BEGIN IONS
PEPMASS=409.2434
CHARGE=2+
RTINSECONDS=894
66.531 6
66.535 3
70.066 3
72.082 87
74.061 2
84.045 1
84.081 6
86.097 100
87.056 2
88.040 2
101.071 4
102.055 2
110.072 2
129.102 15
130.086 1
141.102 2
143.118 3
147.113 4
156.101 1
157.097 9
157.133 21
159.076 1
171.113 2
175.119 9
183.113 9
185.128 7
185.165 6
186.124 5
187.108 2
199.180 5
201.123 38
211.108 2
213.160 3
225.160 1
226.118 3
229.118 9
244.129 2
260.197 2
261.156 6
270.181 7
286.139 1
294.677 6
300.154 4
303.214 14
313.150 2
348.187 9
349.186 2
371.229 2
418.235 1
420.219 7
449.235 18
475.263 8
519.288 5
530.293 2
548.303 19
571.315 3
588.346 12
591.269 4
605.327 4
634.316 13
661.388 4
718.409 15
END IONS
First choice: VGIVTSNK [0.99]
Chemical formula: C35H64N10O12; Theoretical neutral mass: 816.4705 Da; Cleavages seen: 7 of 7; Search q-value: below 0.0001; From protein: Small ribosomal subunit protein uS17 (rpsQ, Q1D766)
Labelled peaks: 72.082 -> immonium V | 74.061 -> immonium T | 84.081 -> immonium K-NH3 | 86.097 -> immonium L/I | 87.056 -> immonium N | 129.102 -> a2 | 130.086 -> y1-NH3 | 143.118 -> internal GI-CO | 147.113 -> y1 | 157.097 -> b2 | 171.113 -> internal GI | 183.113 -> internal VT-H2O | 185.165 -> internal IV-CO | 201.123 -> internal VT | 213.160 -> internal IV | 244.129 -> y2-NH3 | 261.156 -> y2 | 270.181 -> b3 | 348.187 -> y3 | 371.229 -> internal GIVT | 449.235 -> y4 | 530.293 -> y5-H2O | 548.303 -> y5 | 661.388 -> y6 | 718.409 -> y7

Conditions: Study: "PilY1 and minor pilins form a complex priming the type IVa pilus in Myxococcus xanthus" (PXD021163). Sample source (organism): Myxococcus xanthus DK 1622. Sample conditions: strain: DK1622 derivative. Peptides were generated by digestion with trypsin. Acquisition instrument: Q Exactive.